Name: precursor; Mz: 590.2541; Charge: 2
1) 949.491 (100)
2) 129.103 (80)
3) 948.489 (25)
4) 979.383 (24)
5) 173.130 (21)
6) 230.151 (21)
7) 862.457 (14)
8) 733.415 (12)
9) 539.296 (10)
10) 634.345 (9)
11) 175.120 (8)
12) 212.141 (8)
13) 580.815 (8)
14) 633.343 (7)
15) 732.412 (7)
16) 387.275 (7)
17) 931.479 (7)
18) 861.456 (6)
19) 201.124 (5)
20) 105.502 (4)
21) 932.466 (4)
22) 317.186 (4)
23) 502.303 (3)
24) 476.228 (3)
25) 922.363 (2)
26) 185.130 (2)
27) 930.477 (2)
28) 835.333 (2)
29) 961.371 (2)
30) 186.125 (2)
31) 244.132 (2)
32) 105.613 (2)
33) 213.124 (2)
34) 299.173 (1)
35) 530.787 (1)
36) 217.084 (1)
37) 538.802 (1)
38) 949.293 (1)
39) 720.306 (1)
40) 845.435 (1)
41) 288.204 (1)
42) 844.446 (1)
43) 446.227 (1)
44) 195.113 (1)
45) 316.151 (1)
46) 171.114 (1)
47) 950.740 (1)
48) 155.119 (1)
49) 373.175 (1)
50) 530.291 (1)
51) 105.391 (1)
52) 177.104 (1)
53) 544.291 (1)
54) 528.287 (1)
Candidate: SIGSDEDWDR (very strong)
Mods: none; Molecular formula: C48H70N14O21; Error: +8.2 ppm; Intensity explained: 20%; Source protein: Threonine--tRNA ligase (thrS, A0A4P6HMY1); Position in protein: 426-435; Measured neutral mass: 1178.494 Da
What each peak is: a2 (173.130), y1 (175.120), b2 (201.124), a3 (230.151), internal IGSD (373.175), y3 (476.228), y5 (720.306), y6 (835.333), y7 (922.363), y8-H2O (961.371), y8 (979.383)
Looks chimeric with: TKSEVMDVLR (2+), giving y2 (288.204), b3 (317.186), y3 (387.275), b4 (446.227), y4 (502.303), y5 (633.343), y6 (732.412), y7 (861.456), y8 (948.489)

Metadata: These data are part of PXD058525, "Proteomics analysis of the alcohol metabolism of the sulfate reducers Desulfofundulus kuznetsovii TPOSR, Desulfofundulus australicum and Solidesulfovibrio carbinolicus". Experimental condition: material: cells; genotype: wild type; treatment: electron donor: methanol; dose: 20 mM; medium: sulfate basal medium with cobalt and vitamin B12; time: mid-exponential phase. Protease for the digest: trypsin. Spectra from Orbitrap Exploris 480, fragmentation method HCD.